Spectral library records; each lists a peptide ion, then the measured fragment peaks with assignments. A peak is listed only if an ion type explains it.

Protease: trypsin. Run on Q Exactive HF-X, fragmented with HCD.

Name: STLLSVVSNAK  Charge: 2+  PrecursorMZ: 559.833
'129.104','360' (y1-H2O)
'147.115','131' (y1)
'161.094','136' (a2)
'171.079','119' (b2-H2O)
'189.089','207' (b2)
'199.183','169' (int LL-CO)
'201.126','91' (y2-NH3)
'227.178','98' (int LL)
'284.164','740' (b3-H2O)
'302.174','275' (b3)
'309.185','190' (y6^2)
'315.170','185' (y3-NH3)
'419.230','231' (y4)
'518.300','286' (y5)
'617.369','235' (y6)
'704.402','999' (y7)
'817.488','480' (y8)
'930.572','169' (y9)
Assignment confidence: confident, 99%

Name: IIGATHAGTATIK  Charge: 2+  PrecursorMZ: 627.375
'110.073','151' (H immonium)
'129.104','902' (y1-H2O)
'130.088','143' (y1-NH3)
'147.115','351' (y1)
'199.183','999' (a2)
'227.178','289' (b2)
'284.200','227' (b3)
'399.732','158' (y8^2)
'450.257','145' (y9^2)
'514.287','877' (y11^2)
'570.829','450' (y12^2)
'590.359','226' (y6)
'661.397','275' (y7)
'798.457','264' (y8)
'899.503','222' (y9)
'1027.565','701' (y11)
Assignment confidence: confident, 99%